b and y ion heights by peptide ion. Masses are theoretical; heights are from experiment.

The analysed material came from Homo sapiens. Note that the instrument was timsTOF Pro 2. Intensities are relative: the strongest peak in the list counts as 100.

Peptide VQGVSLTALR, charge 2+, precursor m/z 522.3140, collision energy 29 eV
228.1343 3 b(2)
285.1557 15 b(3)
288.2030 5 y(2)
359.2401 5 y(3)
384.2242 2 b(4)
460.2878 6 y(4)
471.2562 3 b(5)
573.3719 8 y(5)
584.3402 1 b(6)
660.4039 23 y(6)
685.3879 1 b(7)
756.4250 3 b(8)
759.4723 9 y(7)
816.4938 100 y(8)
869.5091 2 b(9)
944.5524 6 y(9)

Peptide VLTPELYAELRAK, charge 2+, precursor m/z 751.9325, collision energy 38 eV
213.1598 16 b(2)
314.2074 100 b(3)
374.2510 20 y(3)
487.3351 19 y(4)
540.3028 17 b(5)
616.3777 19 y(5)
653.3868 19 b(6)
687.4148 82 y(6)
816.4502 17 b(7)
850.4781 31 y(7)
963.5622 27 y(8)
1092.6047 23 y(9)
1189.6576 50 y(10)
1290.7052 5 y(11)

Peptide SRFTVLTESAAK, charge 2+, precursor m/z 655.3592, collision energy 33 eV
218.1499 91 y(2)
289.1870 54 y(3)
376.2191 100 y(4)
492.2565 48 b(4)
505.2617 30 y(5)
591.3250 25 b(5)
606.3093 8 y(6)
704.4090 52 b(6)
719.3934 38 y(7)
805.4567 15 b(7)
818.4618 8 y(8)
919.5095 52 y(9)
934.4993 39 b(8)
1021.5313 47 b(9)
1066.5779 52 y(10)
1092.5684 58 b(10)
1163.6055 73 b(11)

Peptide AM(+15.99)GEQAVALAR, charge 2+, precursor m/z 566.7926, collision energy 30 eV
219.0798 57 b(2)
405.1439 25 b(4)
430.2773 100 y(4)
529.3456 54 y(5)
533.2025 11 b(5)
600.3828 69 y(6)
604.2396 70 b(6)
728.4413 14 y(7)
857.4839 66 y(8)
914.5054 51 y(9)

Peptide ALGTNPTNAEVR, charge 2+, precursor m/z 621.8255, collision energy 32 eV
242.1499 6 b(3)
274.1874 3 y(2)
343.1976 5 b(4)
403.2299 8 y(3)
457.2405 14 b(5)
474.2671 11 y(4)
588.3100 7 y(5)
655.3409 3 b(7)
689.3577 20 y(6)
769.3839 6 b(8)
786.4105 100 y(7)
840.4210 4 b(9)
900.4534 25 y(8)
969.4636 4 b(10)
1001.5010 11 y(9)
1058.5225 13 y(10)
1068.5320 4 b(11)
1171.6066 3 y(11)

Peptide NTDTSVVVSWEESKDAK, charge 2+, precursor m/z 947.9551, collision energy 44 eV
218.1499 98 y(2)
331.1248 93 b(3)
432.1725 41 b(4)
519.2045 36 b(5)
548.3038 40 y(5)
618.2729 28 b(6)
677.3464 100 y(6)
717.3414 31 b(7)
816.4098 83 b(8)
992.4683 45 y(8)
1079.5004 64 y(9)
1178.5688 34 y(10)
1218.5637 52 b(11)
1277.6372 55 y(11)
1376.7056 61 y(12)

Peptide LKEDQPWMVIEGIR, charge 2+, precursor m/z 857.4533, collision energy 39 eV
474.2671 21 y(4)
486.2558 40 b(4)
587.3511 43 y(5)
614.3144 100 b(5)
686.4196 30 y(6)
817.4600 50 y(7)
897.4465 20 b(7)
1003.5394 23 y(8)
1100.5922 74 y(9)
1127.5554 43 b(9)
1228.6506 10 y(10)

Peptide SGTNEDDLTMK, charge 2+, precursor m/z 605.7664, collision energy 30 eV
246.1084 66 b(3)
379.2010 45 y(3)
489.1940 54 b(5)
492.2850 64 y(4)
604.2209 27 b(6)
607.3120 73 y(5)
719.2479 35 b(7)
722.3389 100 y(6)
851.3815 53 y(7)
965.4244 92 y(8)
1064.4200 54 b(10)
1123.4935 82 y(10)

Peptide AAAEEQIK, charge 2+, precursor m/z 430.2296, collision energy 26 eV
260.1969 74 y(2)
388.2554 52 y(3)
517.2980 43 y(4)
600.2624 28 b(6)
646.3406 57 y(5)
717.3777 100 y(6)
788.4149 20 y(7)